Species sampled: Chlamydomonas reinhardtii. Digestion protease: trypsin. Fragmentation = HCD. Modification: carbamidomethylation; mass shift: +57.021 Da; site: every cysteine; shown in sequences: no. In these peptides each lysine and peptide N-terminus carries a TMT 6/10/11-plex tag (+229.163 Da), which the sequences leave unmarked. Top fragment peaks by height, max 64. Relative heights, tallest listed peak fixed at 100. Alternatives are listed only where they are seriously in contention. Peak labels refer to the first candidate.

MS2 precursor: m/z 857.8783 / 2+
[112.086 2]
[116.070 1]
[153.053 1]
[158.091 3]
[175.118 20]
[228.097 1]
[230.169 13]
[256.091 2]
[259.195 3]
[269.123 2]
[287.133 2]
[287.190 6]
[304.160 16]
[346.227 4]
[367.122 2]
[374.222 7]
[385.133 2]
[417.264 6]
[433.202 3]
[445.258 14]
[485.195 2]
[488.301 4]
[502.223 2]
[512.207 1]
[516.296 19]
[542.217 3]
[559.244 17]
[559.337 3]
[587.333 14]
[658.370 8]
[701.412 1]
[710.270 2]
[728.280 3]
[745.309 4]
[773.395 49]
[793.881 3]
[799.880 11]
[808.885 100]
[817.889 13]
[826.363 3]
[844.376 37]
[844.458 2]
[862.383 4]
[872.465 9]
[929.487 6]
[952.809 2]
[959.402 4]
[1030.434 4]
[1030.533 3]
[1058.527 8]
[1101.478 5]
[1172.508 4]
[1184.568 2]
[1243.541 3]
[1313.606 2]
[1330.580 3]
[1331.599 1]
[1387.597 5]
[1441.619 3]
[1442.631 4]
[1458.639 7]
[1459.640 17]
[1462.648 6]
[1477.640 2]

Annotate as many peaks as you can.
prec-H3PO4^2 = 808.885; b7 = 773.395; y8-H3PO4 = 844.376; y1 = 175.118; b4 = 516.296; y5-H3PO4 = 559.244; y2 = 304.160; b5 = 587.333; b3 = 445.258; cleaved tag = 230.169; b8 = 872.465; b10 = 1058.527; b6 = 658.370; b2 = 374.222; b9 = 929.487; b1 = 287.190; a3 = 417.264; y11-H3PO4 = 1101.478; a2 = 346.227; y7-H3PO4 = 745.309; a4 = 488.301; y9-H3PO4 = 959.402; y10-H3PO4 = 1030.434; y12-H3PO4 = 1172.508; y13-H3PO4 = 1243.541; y14-H3PO4 = 1330.580; y1-NH3 = 158.091; a1 = 259.195; y3 = 433.202; a10 = 1030.533; a5 = 559.337; y4-H3PO4 = 502.223; Imm-R-NH3 = 112.086; b13-H3PO4 = 1313.606; y2-NH3 = 287.133; b12-H3PO4 = 1184.568

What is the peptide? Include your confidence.
GSAAAADVGEGS[Phospho]EER [almost certain]

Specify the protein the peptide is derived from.
Uncharacterized protein (CHLRE_17g703850v5, A8IPZ5), residues 401 to 415 (not unique: other genes encoding it, 1).

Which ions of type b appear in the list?
b1, b2, b3, b4, b5, b6, b7, b8, b9 and b10.

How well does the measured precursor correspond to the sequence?
Using the theoretical m/z of 857.8778, one obtains an error of +0.6 ppm.